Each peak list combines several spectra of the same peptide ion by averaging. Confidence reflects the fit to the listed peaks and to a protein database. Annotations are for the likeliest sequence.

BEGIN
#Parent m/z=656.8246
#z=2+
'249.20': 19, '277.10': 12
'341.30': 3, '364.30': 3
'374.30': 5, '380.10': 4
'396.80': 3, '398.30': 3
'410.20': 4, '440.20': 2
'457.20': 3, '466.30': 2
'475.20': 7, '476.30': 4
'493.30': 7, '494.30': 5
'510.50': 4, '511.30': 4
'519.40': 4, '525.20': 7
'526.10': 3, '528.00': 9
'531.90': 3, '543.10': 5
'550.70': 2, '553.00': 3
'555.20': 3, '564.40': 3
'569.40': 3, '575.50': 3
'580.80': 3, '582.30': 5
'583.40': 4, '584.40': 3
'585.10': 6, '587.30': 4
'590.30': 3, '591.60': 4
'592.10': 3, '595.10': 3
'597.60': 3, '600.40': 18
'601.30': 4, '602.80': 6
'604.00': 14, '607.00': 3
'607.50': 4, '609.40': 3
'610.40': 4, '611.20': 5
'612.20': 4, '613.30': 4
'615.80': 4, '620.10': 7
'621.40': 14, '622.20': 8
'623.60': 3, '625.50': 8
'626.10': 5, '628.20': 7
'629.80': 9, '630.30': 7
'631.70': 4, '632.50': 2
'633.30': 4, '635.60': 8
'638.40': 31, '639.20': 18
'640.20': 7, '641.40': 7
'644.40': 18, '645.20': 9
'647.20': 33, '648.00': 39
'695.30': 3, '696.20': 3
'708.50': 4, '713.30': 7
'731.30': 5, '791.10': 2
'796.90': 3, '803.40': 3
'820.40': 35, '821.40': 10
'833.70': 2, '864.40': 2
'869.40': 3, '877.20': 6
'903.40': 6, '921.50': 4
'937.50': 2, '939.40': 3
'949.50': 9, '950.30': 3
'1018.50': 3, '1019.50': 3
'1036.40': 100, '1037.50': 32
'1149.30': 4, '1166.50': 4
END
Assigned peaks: y3 +NLK at 374.30; y5 +PE at 600.40; y7 +YG at 820.40; y8 +E at 949.50; y9 +S at 1036.40; b2 +YI at 277.10; b3 +S at 364.30; b4 +E at 493.30; b6 +YG at 713.30; b8 +PE at 939.40; b10 +NL at 1166.50; y5-18 at 582.30; y9-18 at 1018.50; b5-18 at 638.40; b6-18 at 695.30; b8-18 at 921.50; a2 at 249.20; prec-18^2 at 648.00; y5 isotope at 601.30; y7 isotope at 821.40; y9 isotope at 1037.50
Match: YISEYGPENLK
P(correct): 0.99
Molecular formula: C60H89N13O20; Calculated mass: 1311.6347 Da; Share of listed intensity explained: 46%; Cleavages seen: 6 of 10; Protein: Leucine carboxyl methyltransferase 1 (ppm1, O94257); Species: Schizosaccharomyces pombe; Order taken from the database: Y1-I2, Y5-G6, P7-E8, N9-L10

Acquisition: The specimen is from Schizosaccharomyces pombe. Fragmentation used: CID. Fragment masses are of low resolution, good to about 0.5 m/z.